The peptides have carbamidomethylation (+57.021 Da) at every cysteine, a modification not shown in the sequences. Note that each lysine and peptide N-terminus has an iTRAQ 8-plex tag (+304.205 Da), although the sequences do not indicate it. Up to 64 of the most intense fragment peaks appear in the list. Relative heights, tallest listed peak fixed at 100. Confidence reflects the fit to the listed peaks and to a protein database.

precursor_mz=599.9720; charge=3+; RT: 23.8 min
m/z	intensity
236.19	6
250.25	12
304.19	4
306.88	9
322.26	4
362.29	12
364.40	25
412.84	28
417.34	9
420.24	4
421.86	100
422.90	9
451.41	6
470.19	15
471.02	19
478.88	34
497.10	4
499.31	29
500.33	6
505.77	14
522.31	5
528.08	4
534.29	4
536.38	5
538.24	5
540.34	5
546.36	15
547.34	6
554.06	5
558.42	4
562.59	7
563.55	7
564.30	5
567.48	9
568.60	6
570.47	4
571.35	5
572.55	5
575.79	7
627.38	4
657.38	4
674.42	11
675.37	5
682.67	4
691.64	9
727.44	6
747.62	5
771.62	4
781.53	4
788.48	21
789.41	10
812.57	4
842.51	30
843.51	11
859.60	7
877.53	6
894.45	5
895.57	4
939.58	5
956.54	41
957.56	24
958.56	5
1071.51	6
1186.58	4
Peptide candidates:
1. GHLDDPANQEIER, 0.99
Theoretical neutral mass: 1796.8960 Da
Explained intensity: 68%
Cleavages seen: 12 of 12
From protein: Aconitate hydratase, mitochondrial (Aco2, Q9ER34)
Residues: 72-84
Cleavage: one end was not made by the enzyme
Order not shown by the fragments: none
Marked peaks: b2++ = 250.25 | y2 = 304.19 | b3++ = 306.88 | b1 = 362.29 | b4++ = 364.40 | y3 = 417.34 | b5++ = 421.86 | y8++ = 478.88 | b2 = 499.31 | b2 13C = 500.33 | b7++ = 505.77 | y9++ = 536.38 | y4 = 546.36 | y4 13C = 547.34 | y5-NH3 = 657.38 | y5 = 674.42 | y5 13C = 675.37 | b10++ = 691.64 | b4 = 727.44 | y6 = 788.48 | y6 13C = 789.41 | b12++ = 812.57 | b5 = 842.51 | b5 13C = 843.51 | y7 = 859.60 | b6 = 939.58 | y8 = 956.54 | y8 13C = 957.56 | y9 = 1071.51 | y10 = 1186.58

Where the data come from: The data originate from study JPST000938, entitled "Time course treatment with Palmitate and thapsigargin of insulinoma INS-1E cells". Material from Rattus rattus was analysed. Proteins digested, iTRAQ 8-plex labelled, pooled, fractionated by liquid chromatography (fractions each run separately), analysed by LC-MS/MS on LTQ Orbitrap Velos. The sample: material: INS-1E insulinoma cells; strain: INS-1E. Proteins were cut into peptides with trypsin. Instrument: LTQ Orbitrap Velos, CID. MS2 resolution: low (0.5 m/z tolerance).